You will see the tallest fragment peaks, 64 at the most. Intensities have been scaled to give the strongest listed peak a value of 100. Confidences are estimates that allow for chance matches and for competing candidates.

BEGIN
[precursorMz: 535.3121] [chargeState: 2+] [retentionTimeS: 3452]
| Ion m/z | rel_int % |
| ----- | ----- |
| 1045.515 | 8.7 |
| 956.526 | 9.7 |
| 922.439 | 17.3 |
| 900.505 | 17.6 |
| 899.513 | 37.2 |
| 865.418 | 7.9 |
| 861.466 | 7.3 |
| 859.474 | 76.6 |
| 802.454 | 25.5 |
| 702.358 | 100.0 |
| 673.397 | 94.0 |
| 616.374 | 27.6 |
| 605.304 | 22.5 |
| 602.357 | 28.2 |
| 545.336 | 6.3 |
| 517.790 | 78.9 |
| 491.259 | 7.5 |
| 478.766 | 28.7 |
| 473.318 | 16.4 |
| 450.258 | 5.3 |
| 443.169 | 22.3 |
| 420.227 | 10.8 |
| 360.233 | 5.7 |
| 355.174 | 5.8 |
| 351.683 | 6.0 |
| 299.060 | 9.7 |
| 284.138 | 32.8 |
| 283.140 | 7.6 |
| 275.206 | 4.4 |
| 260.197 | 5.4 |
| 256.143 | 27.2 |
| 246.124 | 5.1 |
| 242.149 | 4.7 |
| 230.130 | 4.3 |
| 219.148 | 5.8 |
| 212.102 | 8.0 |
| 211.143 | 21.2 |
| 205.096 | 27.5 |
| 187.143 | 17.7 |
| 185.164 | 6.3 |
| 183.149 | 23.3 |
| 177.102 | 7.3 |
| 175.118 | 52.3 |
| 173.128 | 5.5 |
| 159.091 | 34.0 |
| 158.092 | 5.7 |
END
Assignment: LPWAEIK[Carbamidomethyl]R
Match probability: 90%
PTMs: carbamidomethylation on K7 | Mass error: +1.5 ppm | Matched intensity: 47% | Bond coverage: 7 of 7 | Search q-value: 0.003
Fragment assignments: 673.40 is y5, 859.47 is y6, 175.12 is y1, 159.09 is immonium W, 284.14 is int(PW), 478.77 is y7++, 602.36 is y4, 256.14 is int(PW-CO), 183.15 is a2, 211.14 is b2, 473.32 is y3, 956.53 is y7, 355.17 is int(PWA), 360.23 is y2, 158.09 is y1-NH3

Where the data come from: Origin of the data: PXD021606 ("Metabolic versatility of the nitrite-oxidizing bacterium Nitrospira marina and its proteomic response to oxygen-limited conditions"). The sample derives from Nitrospira marina Nb-295. Nitrospira marina Nb-295 genome was analysed and its physiology tested; the proteome was compared between cultures grown at atmospheric O2 (~200 µM) and O2-limiting conditions (~5.6 µM). Cells were harvested in exponential growth from replicate cultures of each treatment and analysed by shotgun proteomics with spectral counting. Recorded for this sample: strain: Nb-295; material: cells. The digesting enzyme was trypsin. Instrument = Q Exactive.